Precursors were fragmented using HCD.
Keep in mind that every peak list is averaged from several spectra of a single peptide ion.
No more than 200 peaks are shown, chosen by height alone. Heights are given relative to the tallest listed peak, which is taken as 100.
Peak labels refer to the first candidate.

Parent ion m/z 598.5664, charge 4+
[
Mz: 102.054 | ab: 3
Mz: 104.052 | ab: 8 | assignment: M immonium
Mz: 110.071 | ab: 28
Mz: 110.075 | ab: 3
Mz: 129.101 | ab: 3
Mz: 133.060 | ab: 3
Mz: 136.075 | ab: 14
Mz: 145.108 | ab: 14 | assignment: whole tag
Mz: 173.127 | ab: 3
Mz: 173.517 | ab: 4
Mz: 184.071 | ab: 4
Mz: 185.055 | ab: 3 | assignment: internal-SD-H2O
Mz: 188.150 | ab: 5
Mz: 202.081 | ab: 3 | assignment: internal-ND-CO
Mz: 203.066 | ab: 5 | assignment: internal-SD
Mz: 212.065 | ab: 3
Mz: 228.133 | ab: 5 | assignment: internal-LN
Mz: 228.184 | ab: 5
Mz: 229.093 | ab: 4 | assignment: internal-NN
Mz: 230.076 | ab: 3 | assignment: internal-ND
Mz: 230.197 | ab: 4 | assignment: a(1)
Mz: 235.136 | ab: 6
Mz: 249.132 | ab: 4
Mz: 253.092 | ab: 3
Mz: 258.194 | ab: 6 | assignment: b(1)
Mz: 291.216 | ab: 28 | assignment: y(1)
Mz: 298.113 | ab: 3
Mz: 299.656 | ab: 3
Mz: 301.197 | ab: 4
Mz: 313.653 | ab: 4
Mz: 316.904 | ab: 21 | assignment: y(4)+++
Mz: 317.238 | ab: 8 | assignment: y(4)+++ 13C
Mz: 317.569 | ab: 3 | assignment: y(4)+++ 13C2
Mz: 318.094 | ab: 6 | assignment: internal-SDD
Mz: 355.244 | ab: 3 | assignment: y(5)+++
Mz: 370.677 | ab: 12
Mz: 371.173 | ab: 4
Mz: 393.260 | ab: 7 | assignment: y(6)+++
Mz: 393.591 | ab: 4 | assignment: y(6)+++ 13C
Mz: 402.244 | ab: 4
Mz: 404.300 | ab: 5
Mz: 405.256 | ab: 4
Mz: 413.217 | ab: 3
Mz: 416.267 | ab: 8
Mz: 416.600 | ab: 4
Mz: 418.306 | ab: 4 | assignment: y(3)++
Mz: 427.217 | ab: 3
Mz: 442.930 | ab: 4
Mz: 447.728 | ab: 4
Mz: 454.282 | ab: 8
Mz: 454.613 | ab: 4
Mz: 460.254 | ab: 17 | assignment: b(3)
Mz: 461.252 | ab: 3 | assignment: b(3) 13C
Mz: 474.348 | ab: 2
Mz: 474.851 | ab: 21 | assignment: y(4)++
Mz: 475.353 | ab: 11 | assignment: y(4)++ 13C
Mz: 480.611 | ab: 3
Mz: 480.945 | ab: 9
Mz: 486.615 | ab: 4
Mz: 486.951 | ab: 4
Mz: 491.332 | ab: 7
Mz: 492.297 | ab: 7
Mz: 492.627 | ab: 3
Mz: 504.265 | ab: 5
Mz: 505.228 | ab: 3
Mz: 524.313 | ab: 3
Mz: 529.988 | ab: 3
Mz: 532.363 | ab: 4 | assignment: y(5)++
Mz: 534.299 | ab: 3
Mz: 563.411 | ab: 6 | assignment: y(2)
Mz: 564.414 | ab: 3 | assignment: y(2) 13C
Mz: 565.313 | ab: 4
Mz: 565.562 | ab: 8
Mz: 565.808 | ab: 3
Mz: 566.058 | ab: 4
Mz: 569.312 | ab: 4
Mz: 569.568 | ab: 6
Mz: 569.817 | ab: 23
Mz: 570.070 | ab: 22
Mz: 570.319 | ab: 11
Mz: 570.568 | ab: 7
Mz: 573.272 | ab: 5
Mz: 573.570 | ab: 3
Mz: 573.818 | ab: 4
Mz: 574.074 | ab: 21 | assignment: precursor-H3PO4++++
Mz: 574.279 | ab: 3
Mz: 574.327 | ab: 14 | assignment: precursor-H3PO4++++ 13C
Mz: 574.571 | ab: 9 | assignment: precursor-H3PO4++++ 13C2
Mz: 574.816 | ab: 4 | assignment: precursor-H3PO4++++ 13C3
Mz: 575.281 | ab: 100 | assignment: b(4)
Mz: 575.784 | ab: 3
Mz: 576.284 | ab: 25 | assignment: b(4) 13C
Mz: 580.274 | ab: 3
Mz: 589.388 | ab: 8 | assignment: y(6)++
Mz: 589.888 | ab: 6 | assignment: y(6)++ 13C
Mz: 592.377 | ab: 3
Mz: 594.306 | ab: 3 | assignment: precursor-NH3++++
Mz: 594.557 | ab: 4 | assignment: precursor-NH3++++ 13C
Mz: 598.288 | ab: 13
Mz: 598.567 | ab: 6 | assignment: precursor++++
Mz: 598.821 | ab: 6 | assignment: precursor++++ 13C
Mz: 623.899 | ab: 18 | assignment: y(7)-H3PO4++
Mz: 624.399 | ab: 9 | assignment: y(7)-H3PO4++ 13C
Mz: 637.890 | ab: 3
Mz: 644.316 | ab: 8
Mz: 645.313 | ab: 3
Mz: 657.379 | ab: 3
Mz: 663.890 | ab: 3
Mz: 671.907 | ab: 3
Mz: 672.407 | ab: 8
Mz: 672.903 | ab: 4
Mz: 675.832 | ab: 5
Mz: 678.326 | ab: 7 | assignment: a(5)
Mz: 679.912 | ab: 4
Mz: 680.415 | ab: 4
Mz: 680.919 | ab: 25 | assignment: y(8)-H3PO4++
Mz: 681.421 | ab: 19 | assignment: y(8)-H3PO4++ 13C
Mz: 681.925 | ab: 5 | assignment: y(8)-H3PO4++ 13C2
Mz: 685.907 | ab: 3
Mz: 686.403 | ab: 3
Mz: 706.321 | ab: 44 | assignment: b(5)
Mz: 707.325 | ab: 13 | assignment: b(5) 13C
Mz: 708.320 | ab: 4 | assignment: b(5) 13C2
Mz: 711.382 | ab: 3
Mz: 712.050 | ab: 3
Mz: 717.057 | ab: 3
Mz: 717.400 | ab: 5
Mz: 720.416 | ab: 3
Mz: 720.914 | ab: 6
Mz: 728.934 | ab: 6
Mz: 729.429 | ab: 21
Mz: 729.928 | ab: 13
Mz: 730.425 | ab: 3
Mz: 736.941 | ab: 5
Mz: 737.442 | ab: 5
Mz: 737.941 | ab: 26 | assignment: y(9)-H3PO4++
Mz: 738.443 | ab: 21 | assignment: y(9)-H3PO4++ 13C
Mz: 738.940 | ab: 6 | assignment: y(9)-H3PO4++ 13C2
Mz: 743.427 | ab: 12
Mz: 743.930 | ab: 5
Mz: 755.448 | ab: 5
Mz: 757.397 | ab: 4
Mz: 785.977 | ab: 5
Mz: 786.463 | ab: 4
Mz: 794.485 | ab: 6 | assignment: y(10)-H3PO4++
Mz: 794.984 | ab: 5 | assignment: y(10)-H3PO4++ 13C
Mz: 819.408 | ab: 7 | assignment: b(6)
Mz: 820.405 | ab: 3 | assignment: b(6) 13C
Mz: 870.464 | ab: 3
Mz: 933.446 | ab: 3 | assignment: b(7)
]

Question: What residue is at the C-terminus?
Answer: The residue is lysine (K).

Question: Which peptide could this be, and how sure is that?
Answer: {"(+144.10)-ISDDMLNNS(+79.97)NDIK(+144.10)K(+144.10)K(+144.10)": "almost certain"}

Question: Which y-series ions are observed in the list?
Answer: y1, y2, y3, y4, y5 and y6.

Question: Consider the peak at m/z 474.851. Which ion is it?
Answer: The signal at m/z 474.851 corresponds to y(4)++, namely the last 4 residues (IKKK), charge 2+.

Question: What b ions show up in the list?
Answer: b1, b3, b4, b5, b6 and b7.